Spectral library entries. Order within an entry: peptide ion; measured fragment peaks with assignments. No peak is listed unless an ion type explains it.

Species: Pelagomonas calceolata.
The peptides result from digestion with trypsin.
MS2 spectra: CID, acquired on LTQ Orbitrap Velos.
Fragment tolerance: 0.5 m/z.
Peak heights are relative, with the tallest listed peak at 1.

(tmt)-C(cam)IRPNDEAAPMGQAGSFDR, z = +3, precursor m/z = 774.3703
435.9 ... 0.092 <b5^2>
484.9 ... 0.078 <y9^2>
493.4 ... 1.000 <b6^2>
503.3 ... 0.087 <b2>
533.5 ... 0.121 <y10^2>
558.1 ... 0.472 <b7^2>
581.3 ... 0.088 <y5>
593.6 ... 0.394 <b8^2>
629.2 ... 0.576 <b9^2>
642.4 ... 0.214 <b3-17>
643.4 ... 0.086 <b3-17+i>
652.2 ... 0.126 <y6>
677.8 ... 0.148 <b10^2>
742.9 ... 0.154 <b11^2>
835.9 ... 0.306 <b13^2>
837.4 ... 0.306 <y8>
838.4 ... 0.132 <y8+i>
871.2 ... 0.129 <b14^2>
968.5 ... 0.175 <y9 or b6-17>
985.5 ... 0.083 <b6>
1065.5 ... 0.456 <y10>
1066.5 ... 0.303 <y10+i>
1207.6 ... 0.102 <y12>
1228.7 ... 0.063 <a9>
1256.7 ... 0.194 <b9>
1257.8 ... 0.120 <b9+i>
1336.7 ... 0.193 <y13>
1337.7 ... 0.186 <y13+i>
Estimated confidence: almost certain, 99%

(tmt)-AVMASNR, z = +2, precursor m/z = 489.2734
158.1 ... 0.154 <y1-17>
175.0 ... 0.444 <y1>
273.2 ... 0.394 <a1>
301.2 ... 0.542 <b1>
372.3 ... 0.180 <a2>
376.2 ... 0.103 <y3>
400.3 ... 0.731 <b2>
401.4 ... 0.248 <b2+i>
447.3 ... 0.212 <y4>
503.3 ... 0.095 <a3>
531.4 ... 0.879 <b3>
532.3 ... 0.282 <b3+i>
578.3 ... 0.478 <y5>
579.3 ... 0.151 <y5+i>
602.4 ... 1.000 <b4>
603.4 ... 0.302 <b4+i>
671.5 ... 0.129 <b5-18>
677.4 ... 0.532 <y6>
678.6 ... 0.201 <y6+i>
689.4 ... 0.576 <b5>
690.4 ... 0.134 <b5+i>
785.5 ... 0.196 <b6-18>
803.5 ... 0.498 <b6>
804.4 ... 0.297 <b6+i>
Estimated confidence: almost certain, 99%

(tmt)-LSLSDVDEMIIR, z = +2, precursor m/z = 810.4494
315.2 ... 0.151 <a1>
343.2 ... 0.201 <b1>
430.3 ... 0.221 <b2>
515.4 ... 0.081 <y4-17 or a3>
532.4 ... 0.297 <y4>
533.3 ... 0.078 <y4+i>
543.4 ... 0.138 <b3>
630.5 ... 0.111 <b4>
643.4 ... 0.072 <y5-18>
661.4 ... 1.000 <y5>
662.4 ... 0.285 <y5+i>
745.5 ... 0.749 <b5>
746.6 ... 0.322 <b5+i>
759.4 ... 0.095 <y6-17>
776.5 ... 0.113 <y6>
777.6 ... 0.063 <y6+i>
844.6 ... 0.110 <b6>
845.6 ... 0.074 <b6+i>
875.6 ... 0.577 <y7>
876.6 ... 0.273 <y7+i>
959.7 ... 0.777 <b7>
960.7 ... 0.307 <b7+i>
990.7 ... 0.108 <y8>
1077.6 ... 0.229 <y9>
1078.6 ... 0.130 <y9+i>
1088.7 ... 0.287 <b8>
1089.8 ... 0.154 <b8+i>
1190.8 ... 0.087 <y10>
1219.7 ... 0.168 <b9>
1220.8 ... 0.115 <b9+i>
1277.8 ... 0.331 <y11>
1278.8 ... 0.214 <y11+i>
1332.9 ... 0.101 <b10>
1333.8 ... 0.078 <b10+i>
1445.9 ... 0.099 <b11>
1447.1 ... 0.056 <b11+i>
Estimated confidence: almost certain, 99%